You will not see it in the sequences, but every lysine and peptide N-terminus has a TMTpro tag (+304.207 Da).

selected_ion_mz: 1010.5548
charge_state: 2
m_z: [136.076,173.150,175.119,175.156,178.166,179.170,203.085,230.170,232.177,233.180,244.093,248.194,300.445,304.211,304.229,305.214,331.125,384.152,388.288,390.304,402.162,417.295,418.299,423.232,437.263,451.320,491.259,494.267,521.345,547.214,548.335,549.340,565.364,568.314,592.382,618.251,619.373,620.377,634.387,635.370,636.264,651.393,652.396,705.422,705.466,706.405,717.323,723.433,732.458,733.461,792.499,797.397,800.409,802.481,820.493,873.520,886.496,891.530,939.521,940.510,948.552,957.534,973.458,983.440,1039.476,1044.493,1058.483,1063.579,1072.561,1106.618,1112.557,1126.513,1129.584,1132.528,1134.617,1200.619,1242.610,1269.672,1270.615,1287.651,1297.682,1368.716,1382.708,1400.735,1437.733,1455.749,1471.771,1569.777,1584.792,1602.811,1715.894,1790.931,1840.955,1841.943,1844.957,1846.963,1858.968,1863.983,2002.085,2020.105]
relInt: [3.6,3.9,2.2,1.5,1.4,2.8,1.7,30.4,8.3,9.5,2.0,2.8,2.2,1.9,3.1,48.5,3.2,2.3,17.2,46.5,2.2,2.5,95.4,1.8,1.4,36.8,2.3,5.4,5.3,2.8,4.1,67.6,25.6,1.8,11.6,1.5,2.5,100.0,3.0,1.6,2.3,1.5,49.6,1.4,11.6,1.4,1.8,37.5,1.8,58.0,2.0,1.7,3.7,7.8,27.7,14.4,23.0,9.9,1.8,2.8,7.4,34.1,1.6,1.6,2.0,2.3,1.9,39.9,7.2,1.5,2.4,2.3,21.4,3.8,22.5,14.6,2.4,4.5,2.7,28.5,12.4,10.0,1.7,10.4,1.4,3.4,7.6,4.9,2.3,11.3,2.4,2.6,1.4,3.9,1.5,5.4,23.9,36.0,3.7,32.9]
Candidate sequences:
1. IMAISAGDAYASNK, 99%
Species: Homo sapiens
Precursor neutral mass: 2019.095 Da
Ions assigned: 136.076 = imm. Y, 203.085 = internal MA, 244.093 = internal AGD, 305.214 = whole tag, 331.125 = internal SAGD, 390.304 = a1, 418.299 = b1, 451.320 = y1, 521.345 = a2, 548.335 = y2-NH3, 549.340 = b2, 565.364 = y2, 592.382 = a3, 620.377 = b3, 634.387 = y3-H2O, 635.370 = y3-NH3, 652.396 = y3, 705.422 = y4-H2O, 705.466 = a4, 706.405 = y4-NH3, 723.433 = y4, 733.461 = b4, 792.499 = a5, 802.481 = b5-H2O, 820.493 = b5, 873.520 = b6-H2O, 886.496 = y5, 891.530 = b6, 939.521 = y6-H2O, 940.510 = y6-NH3, 948.552 = b7, 957.534 = y6, 1063.579 = b8, 1072.561 = y7, 1106.618 = a9, 1112.557 = y8-NH3, 1129.584 = y8, 1134.617 = b9, 1200.619 = y9, 1270.615 = y10-NH3, 1287.651 = y10, 1297.682 = b10, 1368.716 = b11, 1400.735 = y11, 1437.733 = b12-H2O, 1455.749 = b12, 1471.771 = y12, 1584.792 = y13-H2O, 1602.811 = y13, 2020.105 = precursor

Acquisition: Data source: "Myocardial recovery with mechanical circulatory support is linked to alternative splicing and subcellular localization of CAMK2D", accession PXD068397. The sample was sourced from Homo sapiens. The proteins underwent trypsin digestion. Source instrument: Q Exactive HF-X. Fragment peaks have been charge-reduced to 1+ wherever their charge could be determined.